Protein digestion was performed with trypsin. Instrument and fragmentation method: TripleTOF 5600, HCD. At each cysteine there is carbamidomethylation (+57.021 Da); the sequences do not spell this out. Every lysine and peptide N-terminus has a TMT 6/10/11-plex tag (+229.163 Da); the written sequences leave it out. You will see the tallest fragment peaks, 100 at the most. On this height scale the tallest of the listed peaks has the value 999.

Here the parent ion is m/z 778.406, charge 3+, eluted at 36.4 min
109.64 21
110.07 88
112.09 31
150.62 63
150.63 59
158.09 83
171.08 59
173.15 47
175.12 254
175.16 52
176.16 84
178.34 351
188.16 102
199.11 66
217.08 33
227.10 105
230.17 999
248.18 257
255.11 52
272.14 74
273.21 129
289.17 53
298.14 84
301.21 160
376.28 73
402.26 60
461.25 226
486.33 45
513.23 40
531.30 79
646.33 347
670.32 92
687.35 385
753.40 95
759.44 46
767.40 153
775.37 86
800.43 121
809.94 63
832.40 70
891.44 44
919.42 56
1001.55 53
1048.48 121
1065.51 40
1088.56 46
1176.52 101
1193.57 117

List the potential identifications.
ATEDEGSEQKIPEATNR, 0.99

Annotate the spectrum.
230.17 = whole tag | 687.35 = y6 | 646.33 = b4 | 175.12 = y1 | 461.25 = y4 | 301.21 = b1 | 767.40 = b10++ | 273.21 = a1 | 800.43 = y7 | 1048.48 = b8 | 227.10 = int PE | 1176.52 = b9 | 670.32 = y6-NH3 | 775.37 = b5 | 298.14 = int PEA | 158.09 = y1-NH3 | 531.30 = b3 | 272.14 = y2-NH3 | 832.40 = b6 | 199.11 = int PE-CO | 402.26 = b2 | 919.42 = b7 | 289.17 = y2 | 486.33 = int QK | 891.44 = a7 | 112.09 = Imm-R-NH3

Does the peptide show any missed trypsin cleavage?
Yes, 1: after K10.

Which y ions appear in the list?
y1, y2, y4, y6 and y7.

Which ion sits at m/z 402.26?
The signal at m/z 402.26 is annotated b2: the first 2 residues (AT), charge 1+.